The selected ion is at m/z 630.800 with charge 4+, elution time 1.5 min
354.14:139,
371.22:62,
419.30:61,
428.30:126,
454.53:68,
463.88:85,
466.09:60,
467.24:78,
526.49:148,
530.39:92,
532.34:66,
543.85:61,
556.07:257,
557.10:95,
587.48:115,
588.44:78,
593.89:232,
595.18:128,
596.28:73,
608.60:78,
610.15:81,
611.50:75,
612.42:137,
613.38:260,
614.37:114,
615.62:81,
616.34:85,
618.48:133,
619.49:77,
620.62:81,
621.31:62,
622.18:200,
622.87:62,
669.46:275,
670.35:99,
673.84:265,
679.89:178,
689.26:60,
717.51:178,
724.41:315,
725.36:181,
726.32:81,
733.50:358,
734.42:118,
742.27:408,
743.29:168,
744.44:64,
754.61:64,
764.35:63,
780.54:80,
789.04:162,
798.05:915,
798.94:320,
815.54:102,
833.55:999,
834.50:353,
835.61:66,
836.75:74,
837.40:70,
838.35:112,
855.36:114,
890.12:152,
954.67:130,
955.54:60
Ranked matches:
1. QNQLEQ(deam)LAEQYDELKHEFEK [0.90]
PTMs: deamidation on Q6
Elemental formula: C110H166N28O40
Theoretical neutral mass: 2519.1816 Da
Intensity explained: 55%
Precursor neutral mass: 2519.171 Da
Residues the ladder does not order: Q1-Q3, Y11-D12, E13-K15, H16-K20
Ions assigned: 689.26 y5, 530.39 y8^2+, 669.46 y10^2+, 733.50 y11^2+, 798.05 y12^2+, 833.55 y13^2+, 890.12 y14^2+, 593.89 y14^3+, 954.67 y15^2+, 679.89 y16^3+, 717.51 y17^3+, 371.22 b3, 613.38 b5, 742.27 b6, 855.36 b7, 354.14 b3-17, 467.24 b4-17, 595.18 b5-18, 837.40 b7-18, 838.35 b7-17, 724.41 b6-18 or y11-18^2+, 614.37 b5 iso1, 743.29 b6 iso1

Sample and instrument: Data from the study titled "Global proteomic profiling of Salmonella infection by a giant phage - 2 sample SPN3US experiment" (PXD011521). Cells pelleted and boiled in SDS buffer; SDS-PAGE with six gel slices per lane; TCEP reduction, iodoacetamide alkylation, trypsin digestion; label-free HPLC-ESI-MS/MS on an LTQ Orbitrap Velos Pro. Peptides were produced with trypsin as the protease. What were the spectra measured on? LTQ Orbitrap Velos. Fragment tolerance: 0.5 m/z.